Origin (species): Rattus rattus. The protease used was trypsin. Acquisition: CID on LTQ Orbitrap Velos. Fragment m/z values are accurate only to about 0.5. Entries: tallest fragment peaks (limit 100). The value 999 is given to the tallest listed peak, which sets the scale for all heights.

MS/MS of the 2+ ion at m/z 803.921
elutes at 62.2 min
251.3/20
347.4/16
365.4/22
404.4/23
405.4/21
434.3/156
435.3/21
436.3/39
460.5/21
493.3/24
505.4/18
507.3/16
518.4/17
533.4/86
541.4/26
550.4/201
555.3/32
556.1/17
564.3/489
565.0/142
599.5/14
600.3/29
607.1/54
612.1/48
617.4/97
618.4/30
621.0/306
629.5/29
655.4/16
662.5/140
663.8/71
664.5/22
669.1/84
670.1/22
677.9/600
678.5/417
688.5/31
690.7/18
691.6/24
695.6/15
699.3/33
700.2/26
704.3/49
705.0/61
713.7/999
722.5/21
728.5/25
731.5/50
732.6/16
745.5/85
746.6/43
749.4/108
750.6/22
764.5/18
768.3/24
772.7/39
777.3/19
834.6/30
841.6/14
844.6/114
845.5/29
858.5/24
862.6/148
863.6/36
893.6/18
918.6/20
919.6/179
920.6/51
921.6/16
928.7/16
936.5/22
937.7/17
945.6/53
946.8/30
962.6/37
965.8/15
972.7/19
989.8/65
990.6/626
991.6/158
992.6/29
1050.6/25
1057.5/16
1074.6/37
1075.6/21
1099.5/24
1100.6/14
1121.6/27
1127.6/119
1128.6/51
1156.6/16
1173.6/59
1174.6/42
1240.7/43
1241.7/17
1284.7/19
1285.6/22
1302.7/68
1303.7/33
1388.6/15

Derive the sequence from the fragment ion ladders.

The neutral mass is 1605.827 Da for the 2+ precursor at m/z 803.921.

The y-ion series, read from the C-terminus, with a start of 19.018 (water plus a proton):
y(n) 617.4: +598.4 = an unresolved gap
y(n) 688.5: +71.1 = A
y(n) 745.5: +57.0 = G
y(n) 858.5: +113.0 = L/I
y(n) 945.6: +87.1 = S
y(n) 1074.6: +129.0 = E
y(n) 1173.6: +99.0 = V
End of the y ladder to MH+: 433.2 = E with the terminal +304.21

Stepping through the b ions from the N-terminus, beginning from a proton (1.007):
b1 434.3: +433.3 = E with the terminal +304.21
b2 533.4: +99.1 = V
b3 662.5: +129.1 = E
b4 749.4: +86.9 = S
b5 862.6: +113.2 = L/I
b6 919.6: +57.0 = G
b7 990.6: +71.0 = A
b8 1127.6: +137.0 = H
b9 1240.7: +113.1 = L/I
Remainder from the last b ion to MH+ minus water: 348.1 = an unresolved gap

These steps get as far as [iTRAQ8plex]-EVESLGAHL{348.1}, leaving the gaps open. Each L may be isoleucine.

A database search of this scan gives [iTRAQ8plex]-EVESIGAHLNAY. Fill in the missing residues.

- NAY: calculated 348.143, observed 348.1
Peptide mass: 1605.831 Da (calculated).

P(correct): 99%
What each peak is:
mz,ion
617.4,y5
688.5,y6
745.5,y7
858.5,y8
945.6,y9
1074.6,y10
1173.6,y11
434.3,b1
533.4,b2
662.5,b3
749.4,b4
862.6,b5
919.6,b6
990.6,b7
1127.6,b8
564.3,b8 2+
1240.7,b9
621.0,b9 2+
677.9,b10 2+
713.7,b11 2+
600.3,y5-NH3
728.5,y7-NH3
731.5,b4-H2O
844.6,b5-H2O
669.1,b10-H2O 2+
834.6,a5
962.6,a7
435.3,b1 isotope
618.4,y5 isotope
732.6,b4-H2O isotope
746.6,y7 isotope
863.6,b5 isotope
920.6,b6 isotope
991.6,b7 isotope
1075.6,y10 isotope
1128.6,b8 isotope
1174.6,y11 isotope
1241.7,b9 isotope